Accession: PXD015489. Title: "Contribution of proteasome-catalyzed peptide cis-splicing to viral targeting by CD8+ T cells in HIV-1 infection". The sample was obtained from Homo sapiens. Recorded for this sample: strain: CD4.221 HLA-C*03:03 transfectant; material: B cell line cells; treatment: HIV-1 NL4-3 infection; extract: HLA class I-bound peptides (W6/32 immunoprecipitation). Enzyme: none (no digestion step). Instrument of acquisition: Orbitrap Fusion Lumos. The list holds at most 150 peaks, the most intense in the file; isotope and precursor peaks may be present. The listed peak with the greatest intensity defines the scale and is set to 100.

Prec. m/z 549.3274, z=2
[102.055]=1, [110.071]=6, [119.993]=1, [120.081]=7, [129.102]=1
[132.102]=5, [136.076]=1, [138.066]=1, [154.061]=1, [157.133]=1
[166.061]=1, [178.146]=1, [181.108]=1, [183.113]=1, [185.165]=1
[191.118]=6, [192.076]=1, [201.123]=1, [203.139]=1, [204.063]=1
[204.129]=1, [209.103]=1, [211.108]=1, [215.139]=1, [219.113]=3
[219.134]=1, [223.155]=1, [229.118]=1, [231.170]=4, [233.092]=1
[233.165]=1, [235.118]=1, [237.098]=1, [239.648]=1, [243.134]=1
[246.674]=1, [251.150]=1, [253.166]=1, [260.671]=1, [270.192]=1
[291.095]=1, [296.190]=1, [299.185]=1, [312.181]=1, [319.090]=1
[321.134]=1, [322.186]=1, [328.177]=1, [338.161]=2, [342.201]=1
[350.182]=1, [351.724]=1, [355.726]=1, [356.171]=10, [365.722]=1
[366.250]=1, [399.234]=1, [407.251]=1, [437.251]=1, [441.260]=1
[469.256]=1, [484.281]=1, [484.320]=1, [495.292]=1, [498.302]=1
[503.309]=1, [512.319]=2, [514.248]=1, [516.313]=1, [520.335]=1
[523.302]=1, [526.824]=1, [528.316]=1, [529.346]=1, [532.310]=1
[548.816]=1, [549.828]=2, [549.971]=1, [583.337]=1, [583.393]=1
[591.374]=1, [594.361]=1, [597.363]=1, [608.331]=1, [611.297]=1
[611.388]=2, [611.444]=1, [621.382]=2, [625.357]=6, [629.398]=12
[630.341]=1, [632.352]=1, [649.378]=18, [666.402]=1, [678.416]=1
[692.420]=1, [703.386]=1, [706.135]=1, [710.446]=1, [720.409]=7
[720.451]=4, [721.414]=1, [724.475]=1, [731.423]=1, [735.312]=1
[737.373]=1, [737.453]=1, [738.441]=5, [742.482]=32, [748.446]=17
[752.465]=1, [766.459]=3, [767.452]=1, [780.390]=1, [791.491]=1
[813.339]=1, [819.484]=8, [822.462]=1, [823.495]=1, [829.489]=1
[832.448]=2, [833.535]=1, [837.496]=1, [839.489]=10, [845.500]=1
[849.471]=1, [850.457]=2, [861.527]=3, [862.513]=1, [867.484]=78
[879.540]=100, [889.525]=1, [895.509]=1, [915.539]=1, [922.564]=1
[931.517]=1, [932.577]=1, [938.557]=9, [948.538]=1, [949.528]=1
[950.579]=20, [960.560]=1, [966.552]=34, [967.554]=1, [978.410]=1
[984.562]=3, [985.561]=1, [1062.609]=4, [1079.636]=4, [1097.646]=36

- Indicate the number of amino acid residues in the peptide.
  9 residues in total.

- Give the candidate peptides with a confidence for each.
  FAHLRLEVL
Posterior probability: 99%

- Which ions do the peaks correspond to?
  imm. E at 102.06; imm. H at 110.07; imm. F at 120.08; y1 at 132.10; internal AH-CO at 181.11; a2 at 191.12; internal EV-CO at 201.12; internal AH at 209.10; internal EV-H2O at 211.11; internal LE-CO at 215.14; b2 at 219.11; internal HL-CO at 223.16; internal EV at 229.12; y2 at 231.17; internal LE at 243.13; internal HL at 251.15; internal LR at 270.19; internal AHL at 322.19; a3 at 328.18; b3-H2O at 338.16; y3-H2O at 342.20; b3 at 356.17; internal RLE at 399.23; internal HLR at 407.25; a4 at 441.26; b4 at 469.26; internal RLEV at 498.30; internal LRLE at 512.32; internal HLRL at 520.34; a5 at 597.36; b5-NH3 at 608.33; y5-H2O at 611.39; b5 at 625.36; y5 at 629.40; a6 at 710.45; y6-H2O at 724.48; b6 at 738.44; y6 at 742.48; a7 at 839.49; b7-H2O at 849.47; b7-NH3 at 850.46; y7-H2O at 861.53; y7-NH3 at 862.51; b7 at 867.48; y7 at 879.54; a8 at 938.56; b8-H2O at 948.54; b8-NH3 at 949.53; y8 at 950.58; b8 at 966.55; b8 13C at 967.55; prec at 1097.65

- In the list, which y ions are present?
  y1, y2, y5, y6, y7 and y8.

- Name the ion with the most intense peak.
  m/z 879.540 is y7: the last 7 residues (HLRLEVL), charge 1+.